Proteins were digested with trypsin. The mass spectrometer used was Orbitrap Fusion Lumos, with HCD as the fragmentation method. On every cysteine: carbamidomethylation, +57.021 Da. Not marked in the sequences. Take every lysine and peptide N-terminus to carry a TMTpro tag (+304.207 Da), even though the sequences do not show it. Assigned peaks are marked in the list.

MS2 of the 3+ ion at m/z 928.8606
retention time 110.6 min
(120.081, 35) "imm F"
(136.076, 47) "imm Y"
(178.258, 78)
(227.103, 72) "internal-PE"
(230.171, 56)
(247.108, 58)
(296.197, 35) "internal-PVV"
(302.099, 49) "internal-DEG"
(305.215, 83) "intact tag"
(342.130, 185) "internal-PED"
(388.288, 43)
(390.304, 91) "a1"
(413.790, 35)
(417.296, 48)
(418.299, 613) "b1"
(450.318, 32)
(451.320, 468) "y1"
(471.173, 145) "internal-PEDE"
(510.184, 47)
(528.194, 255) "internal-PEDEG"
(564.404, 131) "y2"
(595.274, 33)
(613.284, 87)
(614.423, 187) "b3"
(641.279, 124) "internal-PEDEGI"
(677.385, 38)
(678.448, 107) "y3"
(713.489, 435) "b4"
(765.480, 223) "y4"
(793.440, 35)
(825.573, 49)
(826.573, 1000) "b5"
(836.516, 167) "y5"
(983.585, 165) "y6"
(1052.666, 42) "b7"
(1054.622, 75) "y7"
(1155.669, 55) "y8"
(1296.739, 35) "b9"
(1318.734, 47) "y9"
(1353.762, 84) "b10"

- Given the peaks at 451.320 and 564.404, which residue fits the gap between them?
  The peaks are 113.084 apart, matching leucine or isoleucine (L/I) with residue mass 113.084.

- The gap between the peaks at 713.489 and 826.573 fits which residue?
  The distance between the peaks is 113.084, which fits the residue mass of leucine or isoleucine (L/I), 113.084.

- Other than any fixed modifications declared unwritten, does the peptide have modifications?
  Negative.

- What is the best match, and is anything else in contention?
  1) IPVVLPEDEGIYTAFASNIK | 99%

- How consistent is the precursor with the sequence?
  The mass error is -0.2 ppm, as the calculated m/z is 928.8608.

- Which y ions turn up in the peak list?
  y1, y2, y3, y4, y5, y6, y7, y8 and y9.

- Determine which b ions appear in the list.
  b1, b3, b4, b5, b7, b9 and b10.

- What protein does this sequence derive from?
  Titin (Ttn, A2ASS6), residues 1353 to 1372.